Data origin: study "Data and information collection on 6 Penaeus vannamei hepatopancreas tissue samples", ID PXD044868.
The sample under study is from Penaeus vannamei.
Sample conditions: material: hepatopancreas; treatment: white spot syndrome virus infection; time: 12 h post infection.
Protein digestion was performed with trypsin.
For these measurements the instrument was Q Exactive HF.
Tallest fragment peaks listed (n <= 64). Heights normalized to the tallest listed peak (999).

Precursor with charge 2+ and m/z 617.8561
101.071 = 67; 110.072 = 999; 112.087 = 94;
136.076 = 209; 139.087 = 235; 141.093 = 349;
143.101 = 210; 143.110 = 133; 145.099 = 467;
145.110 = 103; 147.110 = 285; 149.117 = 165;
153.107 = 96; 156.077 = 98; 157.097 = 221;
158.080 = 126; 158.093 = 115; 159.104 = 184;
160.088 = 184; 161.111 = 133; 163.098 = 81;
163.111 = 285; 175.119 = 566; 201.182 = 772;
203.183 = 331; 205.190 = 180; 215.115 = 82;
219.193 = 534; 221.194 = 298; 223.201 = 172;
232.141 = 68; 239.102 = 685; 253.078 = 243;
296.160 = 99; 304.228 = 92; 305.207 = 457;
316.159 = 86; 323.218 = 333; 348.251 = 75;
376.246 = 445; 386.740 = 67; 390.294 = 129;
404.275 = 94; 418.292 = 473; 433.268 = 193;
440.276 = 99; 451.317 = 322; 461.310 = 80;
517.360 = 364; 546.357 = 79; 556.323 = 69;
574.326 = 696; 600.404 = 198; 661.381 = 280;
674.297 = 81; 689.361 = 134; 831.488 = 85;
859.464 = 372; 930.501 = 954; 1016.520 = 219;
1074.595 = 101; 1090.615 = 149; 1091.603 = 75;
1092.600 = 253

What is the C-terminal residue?
Arginine (R).

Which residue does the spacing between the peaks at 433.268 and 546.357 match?
Gap 113.089: leucine or isoleucine (L/I), residue mass 113.084.

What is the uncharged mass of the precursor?
1233.698 Da. Working: subtract the proton mass 1.00728 from the m/z, then multiply by 2.

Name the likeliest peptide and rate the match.
(itraq8)-AGIDLGATGR (firm)

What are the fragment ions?
ion	m/z
y6	574.33
y1	175.12
b1	376.25
y9	859.46
b4	661.38
b2	433.27
y7	689.36
y1-NH3	158.09
imm. R-NH3	112.09
y3-NH3	316.16
b6	831.49
y2-NH3	215.12
b3	546.36
a1	348.25
y6-H2O	556.32
y2	232.14

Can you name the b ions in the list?
b1, b2, b3, b4 and b6.

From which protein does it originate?
Putative RNA-binding protein 39 isoform X7 (C7M84_021484, A0A423S9F2), residues 370 to 379.

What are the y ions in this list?
y1, y2, y6, y7 and y9.